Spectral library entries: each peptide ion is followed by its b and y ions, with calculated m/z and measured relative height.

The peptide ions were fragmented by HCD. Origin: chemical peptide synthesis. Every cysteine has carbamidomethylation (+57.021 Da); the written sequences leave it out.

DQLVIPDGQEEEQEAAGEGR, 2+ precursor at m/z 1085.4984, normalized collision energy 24
m/z = 232.140 I = 4 label = y2
m/z = 244.093 I = 17 label = b2
m/z = 357.177 I = 58 label = b3
m/z = 361.183 I = 1 label = y3
m/z = 418.204 I = 7 label = y4
m/z = 456.245 I = 100 label = b4
m/z = 489.242 I = 5 label = y5
m/z = 560.279 I = 4 label = y6
m/z = 569.329 I = 39 label = b5
m/z = 689.321 I = 2 label = y7
m/z = 801.337 I = 35 label = y15++
m/z = 817.380 I = 2 label = y8
m/z = 857.879 I = 19 label = y16++
m/z = 907.414 I = 2 label = y17++
m/z = 946.422 I = 2 label = y9
m/z = 963.956 I = 2 label = y18++
m/z = 1075.465 I = 2 label = y10
m/z = 1204.508 I = 2 label = y11
m/z = 1389.588 I = 5 label = y13
m/z = 1504.615 I = 2 label = y14
m/z = 1601.667 I = 84 label = y15
m/z = 1714.751 I = 12 label = y16
m/z = 1813.820 I = 2 label = y17

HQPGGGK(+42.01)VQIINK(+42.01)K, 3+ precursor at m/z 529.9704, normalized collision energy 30
m/z = 147.113 I = 6 label = y1
m/z = 266.125 I = 41 label = b2
m/z = 272.676 I = 3 label = y4++
m/z = 317.218 I = 19 label = y2
m/z = 352.677 I = 54 label = b7++
m/z = 402.212 I = 22 label = b8++
m/z = 431.261 I = 47 label = y3
m/z = 442.782 I = 2 label = y7++
m/z = 466.241 I = 9 label = b9++
m/z = 522.783 I = 6 label = b10++
m/z = 534.242 I = 6 label = b6
m/z = 544.345 I = 75 label = y4
m/z = 657.429 I = 64 label = y5
m/z = 661.893 I = 12 label = y12++
m/z = 704.347 I = 100 label = b7
m/z = 785.488 I = 52 label = y6
m/z = 803.416 I = 32 label = b8
m/z = 884.556 I = 21 label = y7
m/z = 931.474 I = 23 label = b9
m/z = 1044.558 I = 3 label = b10

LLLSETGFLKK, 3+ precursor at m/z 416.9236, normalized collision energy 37
m/z = 147.113 I = 46 label = y1
m/z = 227.175 I = 87 label = b2
m/z = 268.184 I = 3 label = y4++
m/z = 275.208 I = 100 label = y2
m/z = 296.694 I = 4 label = y5++
m/z = 340.259 I = 4 label = b3
m/z = 347.218 I = 9 label = y6++
m/z = 388.292 I = 53 label = y3
m/z = 411.740 I = 1 label = y7++
m/z = 427.292 I = 2 label = b4
m/z = 455.256 I = 11 label = y8++
m/z = 511.798 I = 3 label = y9++
m/z = 535.360 I = 19 label = y4
m/z = 592.382 I = 45 label = y5
m/z = 693.429 I = 67 label = y6
m/z = 822.472 I = 27 label = y7
m/z = 909.504 I = 80 label = y8
m/z = 1022.588 I = 6 label = y9

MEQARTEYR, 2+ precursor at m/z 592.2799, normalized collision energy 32
m/z = 175.119 I = 25 label = y1
m/z = 261.090 I = 11 label = b2
m/z = 338.182 I = 100 label = y2
m/z = 389.149 I = 4 label = b3
m/z = 398.209 I = 2 label = y6++
m/z = 462.238 I = 34 label = y7++
m/z = 467.225 I = 3 label = y3
m/z = 526.760 I = 3 label = y8++
m/z = 568.273 I = 10 label = y4
m/z = 616.287 I = 5 label = b5
m/z = 717.335 I = 3 label = b6
m/z = 846.377 I = 71 label = b7
m/z = 1009.441 I = 12 label = b8

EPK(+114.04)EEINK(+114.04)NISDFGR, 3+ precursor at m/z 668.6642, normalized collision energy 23
m/z = 175.119 I = 2 label = y1
m/z = 232.140 I = 4 label = y2
m/z = 347.680 I = 2 label = y6++
m/z = 379.209 I = 15 label = y3
m/z = 494.236 I = 11 label = y4
m/z = 525.770 I = 15 label = y8++
m/z = 581.268 I = 100 label = y5
m/z = 582.791 I = 25 label = y9++
m/z = 598.799 I = 2 label = b8++
m/z = 639.333 I = 9 label = y10++
m/z = 655.820 I = 3 label = b9++
m/z = 694.352 I = 31 label = y6
m/z = 703.855 I = 22 label = y11++
m/z = 712.362 I = 6 label = b10++
m/z = 768.376 I = 10 label = y12++
m/z = 808.395 I = 33 label = y7
m/z = 889.445 I = 4 label = y13++
m/z = 954.453 I = 3 label = b7
m/z = 1050.533 I = 4 label = y8
m/z = 1164.576 I = 2 label = y9

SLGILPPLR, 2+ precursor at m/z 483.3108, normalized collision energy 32
m/z = 175.119 I = 6 label = y1
m/z = 201.123 I = 29 label = b2
m/z = 241.658 I = 7 label = y4++
m/z = 258.145 I = 41 label = b3
m/z = 298.200 I = 2 label = y5++
m/z = 371.229 I = 14 label = b4
m/z = 385.256 I = 5 label = y3
m/z = 482.309 I = 100 label = y4
m/z = 484.313 I = 2 label = b5
m/z = 595.393 I = 66 label = y5
m/z = 708.477 I = 8 label = y6
m/z = 765.498 I = 91 label = y7

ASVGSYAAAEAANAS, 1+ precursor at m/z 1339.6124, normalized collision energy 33
m/z = 159.076 I = 11 label = b2
m/z = 291.130 I = 11 label = y3
m/z = 315.166 I = 55 label = b4
m/z = 362.167 I = 24 label = y4
m/z = 402.198 I = 21 label = b5
m/z = 433.204 I = 100 label = y5
m/z = 562.247 I = 13 label = y6
m/z = 565.262 I = 47 label = b6
m/z = 633.284 I = 13 label = y7
m/z = 636.299 I = 76 label = b7
m/z = 707.336 I = 76 label = b8
m/z = 775.358 I = 13 label = y9
m/z = 778.373 I = 39 label = b9
m/z = 907.416 I = 50 label = b10
m/z = 978.453 I = 29 label = b11
m/z = 1234.570 I = 18 label = b14

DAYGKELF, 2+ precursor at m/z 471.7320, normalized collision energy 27
m/z = 166.086 I = 89 label = y1
m/z = 187.071 I = 64 label = b2
m/z = 279.170 I = 7 label = y2
m/z = 350.135 I = 8 label = b3
m/z = 378.700 I = 63 label = y6++
m/z = 407.156 I = 3 label = b4
m/z = 408.213 I = 3 label = y3
m/z = 414.219 I = 3 label = y7++
m/z = 535.251 I = 5 label = b5
m/z = 536.308 I = 10 label = y4
m/z = 593.329 I = 100 label = y5
m/z = 664.294 I = 24 label = b6
m/z = 756.393 I = 94 label = y6
m/z = 777.378 I = 28 label = b7
m/z = 827.430 I = 1 label = y7